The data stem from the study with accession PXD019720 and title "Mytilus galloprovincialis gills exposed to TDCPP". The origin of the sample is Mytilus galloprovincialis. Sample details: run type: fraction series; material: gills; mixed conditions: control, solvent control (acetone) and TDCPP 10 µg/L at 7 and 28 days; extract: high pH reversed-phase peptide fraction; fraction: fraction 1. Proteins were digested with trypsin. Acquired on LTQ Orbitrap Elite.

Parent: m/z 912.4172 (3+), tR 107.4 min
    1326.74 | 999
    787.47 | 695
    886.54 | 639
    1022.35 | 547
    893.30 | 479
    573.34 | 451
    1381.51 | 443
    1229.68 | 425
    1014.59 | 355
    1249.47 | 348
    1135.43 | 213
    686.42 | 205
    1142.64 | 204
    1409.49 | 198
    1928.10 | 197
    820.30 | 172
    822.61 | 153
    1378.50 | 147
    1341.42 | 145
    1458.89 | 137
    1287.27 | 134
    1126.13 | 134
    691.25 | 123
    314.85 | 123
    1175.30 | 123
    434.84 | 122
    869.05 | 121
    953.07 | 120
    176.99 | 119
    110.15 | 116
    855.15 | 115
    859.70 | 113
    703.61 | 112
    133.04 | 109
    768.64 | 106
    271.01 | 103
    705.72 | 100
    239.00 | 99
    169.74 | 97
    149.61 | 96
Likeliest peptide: SDC(cam)RDGSDELNC(cam)PSQQVTISITPR
Estimated probability: 0.99
Modified residues: carbamidomethylation on C3 and carbamidomethylation on C12; Error: +0.4 ppm; Cleavages seen: 13 of 23; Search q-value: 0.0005; Source protein: Heparan sulfate proteoglycan 2 (Perlecan) (MGAL_10B082162, A0A8B6H9R0); Residues: 824-847; Organism: Mytilus galloprovincialis; Measured neutral mass: 2734.230 Da; Order not shown by the fragments: S1-G6, S7-D8, S20-R24
Peak assignments: 133.04 = imm(C(cam)), 573.34 = y5+, 686.42 = y6+, 691.25 = b6+, 787.47 = y7+, 886.54 = y8+, 893.30 = b8+, 1014.59 = y9+, 1022.35 = b9+, 1135.43 = b10+, 1142.64 = y10+, 1229.68 = y11+, 1249.47 = b11+, 1326.74 = y12+, 1381.51 = a12+, 1409.49 = b12+